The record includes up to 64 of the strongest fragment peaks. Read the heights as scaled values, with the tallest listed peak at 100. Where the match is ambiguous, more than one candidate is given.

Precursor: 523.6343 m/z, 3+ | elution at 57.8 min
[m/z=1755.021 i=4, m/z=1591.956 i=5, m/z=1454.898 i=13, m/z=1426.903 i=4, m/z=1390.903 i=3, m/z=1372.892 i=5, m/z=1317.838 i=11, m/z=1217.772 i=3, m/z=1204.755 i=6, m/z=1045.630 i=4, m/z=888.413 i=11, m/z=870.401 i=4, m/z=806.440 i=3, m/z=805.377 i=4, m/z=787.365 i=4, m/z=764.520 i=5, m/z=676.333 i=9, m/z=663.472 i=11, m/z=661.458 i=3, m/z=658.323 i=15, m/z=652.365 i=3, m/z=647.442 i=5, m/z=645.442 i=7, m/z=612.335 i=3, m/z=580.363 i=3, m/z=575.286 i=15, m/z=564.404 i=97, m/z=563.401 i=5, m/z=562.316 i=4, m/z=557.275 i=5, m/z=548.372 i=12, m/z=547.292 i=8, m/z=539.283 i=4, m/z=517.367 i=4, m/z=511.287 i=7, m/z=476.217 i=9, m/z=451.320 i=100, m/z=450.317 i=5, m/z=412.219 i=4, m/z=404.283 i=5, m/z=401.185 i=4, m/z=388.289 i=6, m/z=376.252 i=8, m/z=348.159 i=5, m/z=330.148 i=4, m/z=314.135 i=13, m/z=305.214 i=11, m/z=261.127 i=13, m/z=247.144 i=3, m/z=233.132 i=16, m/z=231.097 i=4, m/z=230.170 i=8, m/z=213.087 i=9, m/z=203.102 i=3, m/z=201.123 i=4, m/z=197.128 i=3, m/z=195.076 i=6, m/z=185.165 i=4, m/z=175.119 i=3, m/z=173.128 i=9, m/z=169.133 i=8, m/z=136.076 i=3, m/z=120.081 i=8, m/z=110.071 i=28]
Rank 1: M(ox)LSAGVTETVLK(tmtpro) (secure, 99%)
Mods: oxidation on M1 and a TMTpro tag on K12 | Monoisotopic mass: 1567.8816 Da | Share of listed intensity explained: 64% | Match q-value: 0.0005 | Organism: Rattus norvegicus | Measured neutral mass: 1567.881 Da
Explained peaks: y1 (451.320) | y2 (564.404) | y3 (663.472) | y4 (764.520) | b2 (261.127) | b3 (348.159) | b5 (476.217) | b6 (575.286) | b7 (676.333) | b8 (805.377) | b2-CH4SO (197.128) | b3-H2O (330.148) | b4-H2O (401.185) | b5-CH4SO (412.219) | b6-CH4SO (511.287) | b6-H2O (557.275) | b7-CH4SO (612.335) | b7-H2O (658.323) | b8-H2O (787.365) | b9-H2O (888.413) | a2 (233.132) | a6 (547.292) | int(LS-CO) (173.128) | int(LS) (201.123) | int(TE-CO) (203.102) | int(TE-H2O) (213.087) | int(TE) (231.097) | whole tag (305.214)

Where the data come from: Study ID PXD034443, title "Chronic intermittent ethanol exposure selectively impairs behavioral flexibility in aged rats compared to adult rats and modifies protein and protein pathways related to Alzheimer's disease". The material is from Rattus norvegicus. Sample details: material: hippocampus; time: young adult (8 weeks old at start); tmt mix: ethanol gavage and water gavage rats; fraction: 19. Digestion enzyme: trypsin. MS instrument: Q Exactive HF.